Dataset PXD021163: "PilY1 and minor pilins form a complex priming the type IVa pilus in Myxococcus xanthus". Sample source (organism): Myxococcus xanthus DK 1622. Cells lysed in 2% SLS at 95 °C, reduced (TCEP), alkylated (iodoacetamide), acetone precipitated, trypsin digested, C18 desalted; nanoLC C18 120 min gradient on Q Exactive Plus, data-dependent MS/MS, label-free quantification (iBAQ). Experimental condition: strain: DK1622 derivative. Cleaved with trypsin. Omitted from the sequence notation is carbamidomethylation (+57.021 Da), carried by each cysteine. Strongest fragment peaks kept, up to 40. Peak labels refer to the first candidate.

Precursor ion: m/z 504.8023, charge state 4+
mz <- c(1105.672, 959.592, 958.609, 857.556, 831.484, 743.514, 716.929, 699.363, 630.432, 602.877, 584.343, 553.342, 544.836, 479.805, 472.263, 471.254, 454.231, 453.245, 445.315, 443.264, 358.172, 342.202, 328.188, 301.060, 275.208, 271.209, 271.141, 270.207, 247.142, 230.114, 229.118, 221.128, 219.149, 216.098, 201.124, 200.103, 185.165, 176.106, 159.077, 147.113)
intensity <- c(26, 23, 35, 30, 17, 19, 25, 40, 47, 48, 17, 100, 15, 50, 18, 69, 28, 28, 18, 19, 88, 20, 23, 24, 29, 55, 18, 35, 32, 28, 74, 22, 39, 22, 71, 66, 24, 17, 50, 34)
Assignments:
- 553.342: y10(2+)
- 358.172: b4
- 229.118: int. LD
- 201.124: int. LD-CO
- 471.254: b5
- 200.103: int. AQ
- 479.805: y9(2+)
- 159.077: b2
- 602.877: y11(2+)
- 630.432: y6
- 699.363: b7
- 219.149: int. VF-CO
- 958.609: y9
- 147.113: y1
- 247.142: int. VF
- 857.556: y8
- 275.208: y2
- 230.114: b3
- 454.231: b5-NH3
- 453.245: b5-H2O
- 1105.672: y10
- 716.929: y13(2+)
- 328.188: int. DIV
- 216.098: int. TN
- 342.202: int. ILD
- 743.514: y7
- 443.264: a5
- 445.315: y4
- 271.141: int. AAQ
- 584.343: b6
Top candidate: SAAQILDIVFTNIGKAVKK (99%)
Modified residues: none | Formula: C92H158N24O26 | Monoisotopic mass: 2015.1779 Da | Intensity explained: 83% | Bonds covered: 15 of 18 | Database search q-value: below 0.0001 | Protein match: DNA-binding protein HU (hup, Q1DCD2) | Residues: 20-38 | Organism: Myxococcus xanthus | Neutral mass: 2015.180 Da